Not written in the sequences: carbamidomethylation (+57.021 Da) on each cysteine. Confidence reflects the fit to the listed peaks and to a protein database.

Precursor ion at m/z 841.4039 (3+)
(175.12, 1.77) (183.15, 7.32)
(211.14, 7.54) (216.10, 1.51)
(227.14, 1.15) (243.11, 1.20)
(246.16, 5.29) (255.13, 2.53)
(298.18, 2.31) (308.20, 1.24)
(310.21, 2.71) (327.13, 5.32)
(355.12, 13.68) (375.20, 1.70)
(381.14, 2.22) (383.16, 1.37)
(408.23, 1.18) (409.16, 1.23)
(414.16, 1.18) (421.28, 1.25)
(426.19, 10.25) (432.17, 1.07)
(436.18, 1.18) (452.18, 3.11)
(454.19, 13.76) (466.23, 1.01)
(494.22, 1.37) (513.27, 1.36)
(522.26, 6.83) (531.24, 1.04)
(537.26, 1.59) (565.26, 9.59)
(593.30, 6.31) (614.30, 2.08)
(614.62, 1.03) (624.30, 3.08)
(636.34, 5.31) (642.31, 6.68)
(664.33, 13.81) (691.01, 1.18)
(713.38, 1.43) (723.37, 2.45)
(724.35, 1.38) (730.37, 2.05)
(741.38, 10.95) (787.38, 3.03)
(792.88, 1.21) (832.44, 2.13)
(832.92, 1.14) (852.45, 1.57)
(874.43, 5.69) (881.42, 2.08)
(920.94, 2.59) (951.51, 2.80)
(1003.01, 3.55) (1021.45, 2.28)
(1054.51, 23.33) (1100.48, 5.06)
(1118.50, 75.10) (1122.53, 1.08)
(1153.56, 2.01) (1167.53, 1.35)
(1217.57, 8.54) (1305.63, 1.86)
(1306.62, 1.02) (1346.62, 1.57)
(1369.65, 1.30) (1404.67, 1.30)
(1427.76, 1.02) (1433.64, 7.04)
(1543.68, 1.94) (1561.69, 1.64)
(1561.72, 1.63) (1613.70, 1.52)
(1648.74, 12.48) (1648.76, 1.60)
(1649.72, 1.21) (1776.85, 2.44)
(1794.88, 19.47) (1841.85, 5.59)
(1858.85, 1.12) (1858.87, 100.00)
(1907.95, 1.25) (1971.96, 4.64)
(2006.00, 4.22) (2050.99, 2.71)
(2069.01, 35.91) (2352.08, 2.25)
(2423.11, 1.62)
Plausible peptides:
#1 VAN(-nh3)GEPLPLSQSEVPM(ox)SGHAFEAR - likely, 70%
#2 something unlisted - long shot, 30%
Fragment ions:
  175.12 y1
  183.15 int PL-CO
  211.14 int PL
  216.10 int SQ
  246.16 y2
  298.18 int PLS
  308.20 int PLP
  355.12 int AN(-nh3)GE
  375.20 y3
  381.14 int N(-nh3)GEP
  421.28 int PLPL
  432.17 int SQSE
  436.18 b5-H2O
  454.19 b5
  522.26 y4
  593.30 y5
  636.34 a7
  642.31 int PLSQSE
  664.33 b7
  730.37 y6
  787.38 y7
  874.43 y8
  881.42 y16 2+
  920.94 y17-H2O 2+
  1021.45 y9
  1054.51 y10-CH4SO
  1100.48 y10-H2O
  1118.50 y10
  1167.53 y22-H2O 2+
  1217.57 y11
  1305.63 b13
  1346.62 y12
  1369.65 y13-CH4SO
  1433.64 y13
  1543.68 y14-H2O
  1561.72 y14
  1648.74 y15
  1794.88 y17-CH4SO
  1841.85 y17-NH3
  1858.87 y17
  1907.95 y18-CH4SO
  1971.96 y18
  2050.99 y19-H2O
  2069.01 y19
  2352.08 y22
  2423.11 y23

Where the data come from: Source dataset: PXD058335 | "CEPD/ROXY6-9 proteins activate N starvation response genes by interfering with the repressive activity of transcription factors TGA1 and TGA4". Organism: Arabidopsis thaliana. Recorded for this sample: strain: Col-0; material: root; treatment: biotin 150 µM, 1 h; extract: streptavidin pull-down of biotinylated proteins. Proteolytic enzyme: trypsin. Analysis was carried out on Q Exactive HF. Fragments with a clear isotope pattern were recalculated as singly charged ions.